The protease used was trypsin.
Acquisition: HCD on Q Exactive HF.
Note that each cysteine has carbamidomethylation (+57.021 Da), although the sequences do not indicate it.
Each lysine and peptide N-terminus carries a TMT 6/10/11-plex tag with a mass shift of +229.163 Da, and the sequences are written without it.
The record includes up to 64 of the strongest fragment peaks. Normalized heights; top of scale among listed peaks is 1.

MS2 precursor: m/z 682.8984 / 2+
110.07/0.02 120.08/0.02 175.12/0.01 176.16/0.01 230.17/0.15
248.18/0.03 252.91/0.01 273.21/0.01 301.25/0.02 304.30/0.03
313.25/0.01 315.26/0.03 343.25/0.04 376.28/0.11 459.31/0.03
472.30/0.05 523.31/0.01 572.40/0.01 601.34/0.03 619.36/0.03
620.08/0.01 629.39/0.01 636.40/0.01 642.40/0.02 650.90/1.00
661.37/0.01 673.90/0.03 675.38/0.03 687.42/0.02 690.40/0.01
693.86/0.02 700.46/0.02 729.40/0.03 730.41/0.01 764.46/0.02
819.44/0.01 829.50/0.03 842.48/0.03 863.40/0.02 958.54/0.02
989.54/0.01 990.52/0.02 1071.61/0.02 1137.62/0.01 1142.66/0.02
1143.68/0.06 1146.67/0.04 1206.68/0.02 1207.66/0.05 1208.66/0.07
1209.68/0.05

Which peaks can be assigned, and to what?
y(1) = 376.28 | y(2) = 523.31 | y(3) = 636.40 | y(4) = 764.46 | b(1) = 343.25 | b(2) = 472.30 | b(3) = 601.34 | b(4) = 729.40 | b(5) = 842.48 | y(2)-CH4SO = 459.31 | y(3)-CH4SO = 572.40 | y(4)-CH4SO = 700.46 | y(5)-CH4SO = 829.50 | y(6)-CH4SO = 958.54 | a(1) = 315.26 | precursor-CH4SO 2+ = 650.90 | precursor-H2O 2+ = 673.90 | cleaved tag = 230.17

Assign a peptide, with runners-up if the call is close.
* LEEQLM[Oxidation]K, probability 0.99

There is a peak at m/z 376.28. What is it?
The peak at m/z 376.28 is y(1): the last residue (K), charge 1+.

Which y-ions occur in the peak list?
y1, y2, y3 and y4.